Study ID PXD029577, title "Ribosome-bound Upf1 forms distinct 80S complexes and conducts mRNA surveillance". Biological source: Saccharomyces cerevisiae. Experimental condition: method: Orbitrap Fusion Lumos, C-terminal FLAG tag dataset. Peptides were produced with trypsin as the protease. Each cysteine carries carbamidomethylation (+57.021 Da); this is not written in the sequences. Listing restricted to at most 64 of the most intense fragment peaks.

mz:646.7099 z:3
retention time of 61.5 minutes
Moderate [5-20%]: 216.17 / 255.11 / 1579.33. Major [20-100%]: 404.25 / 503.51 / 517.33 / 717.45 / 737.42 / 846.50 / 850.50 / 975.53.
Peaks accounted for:
y4	404.25
y5	517.33
y7	717.45
y8	846.50
y9	975.53
b7	737.42
b8	850.50
Peptide: IPPLTTNIIEESIIGLSK
Estimated probability: 0.90
Formula: C88H152N20O28 | Error: -0.3 ppm | Share of listed intensity explained: 83% | Bonds covered: 7 of 17 | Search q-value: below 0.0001 | Source protein: Late endosome and vacuole interface protein 11 (ENV11, P53246) | Location: 226-243 | Protein's organism: Saccharomyces cerevisiae | Order taken from the database: I1-N7, S12-I13, G15-K18